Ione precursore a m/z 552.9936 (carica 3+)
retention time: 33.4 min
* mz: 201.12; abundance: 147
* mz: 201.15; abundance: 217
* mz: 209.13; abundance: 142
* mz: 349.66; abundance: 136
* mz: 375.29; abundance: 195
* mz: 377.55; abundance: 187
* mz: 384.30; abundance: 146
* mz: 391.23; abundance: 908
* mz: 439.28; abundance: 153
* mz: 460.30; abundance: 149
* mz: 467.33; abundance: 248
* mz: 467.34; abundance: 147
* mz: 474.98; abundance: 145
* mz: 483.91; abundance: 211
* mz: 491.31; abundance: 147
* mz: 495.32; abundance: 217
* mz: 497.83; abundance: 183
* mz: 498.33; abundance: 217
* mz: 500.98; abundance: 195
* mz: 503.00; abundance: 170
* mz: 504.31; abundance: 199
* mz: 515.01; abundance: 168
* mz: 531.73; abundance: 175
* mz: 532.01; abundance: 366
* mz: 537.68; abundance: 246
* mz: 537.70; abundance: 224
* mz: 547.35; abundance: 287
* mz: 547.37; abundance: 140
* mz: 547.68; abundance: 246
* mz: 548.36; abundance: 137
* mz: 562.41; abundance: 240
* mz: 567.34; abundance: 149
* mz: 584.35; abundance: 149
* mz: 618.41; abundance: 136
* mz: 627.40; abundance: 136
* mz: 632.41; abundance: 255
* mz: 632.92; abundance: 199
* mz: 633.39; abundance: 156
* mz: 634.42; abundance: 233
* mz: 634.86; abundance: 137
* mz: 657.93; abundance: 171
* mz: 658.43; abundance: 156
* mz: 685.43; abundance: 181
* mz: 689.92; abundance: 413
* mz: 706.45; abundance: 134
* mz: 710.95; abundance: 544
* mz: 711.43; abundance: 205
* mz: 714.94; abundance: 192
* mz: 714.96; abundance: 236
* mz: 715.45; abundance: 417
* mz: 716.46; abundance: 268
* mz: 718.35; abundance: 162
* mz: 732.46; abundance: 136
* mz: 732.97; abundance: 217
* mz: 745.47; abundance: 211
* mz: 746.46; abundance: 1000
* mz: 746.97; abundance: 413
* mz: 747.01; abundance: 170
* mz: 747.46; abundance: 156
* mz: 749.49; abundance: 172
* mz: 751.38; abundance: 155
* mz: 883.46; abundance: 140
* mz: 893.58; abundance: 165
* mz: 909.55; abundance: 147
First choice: DLNKIAKEIKLPGAF (prob. 99%)
Modified residues: none
Calculated monoisotopic mass: 1655.9610 Da
Precursor mass error: -1.2 ppm
Matched intensity: 32%
Backbone bonds with an ion: 9 of 14
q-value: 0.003
Organism: Homo sapiens
Precursor neutral mass: 1655.959 Da
Peak annotations: 746.46 (b14^2), 391.23 (y4), 710.95 (b13^2), 547.35 (parent-18^3), 632.41 (y6), 537.68 (y10^2), 714.96 (y13^2), 201.15 (a2), 745.47 (y7), 504.31 (y5), 657.93 (y12^2), 567.34 (b5-17), 584.35 (b5)

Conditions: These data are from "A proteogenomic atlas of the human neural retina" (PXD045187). Source organism: Homo sapiens. Experimental condition: material: neural retina; clinical group: healthy (no visual impairment). Digested with chymotrypsin. Source instrument: timsTOF Pro 2. Fragment masses are of low resolution, good to about 0.5 m/z.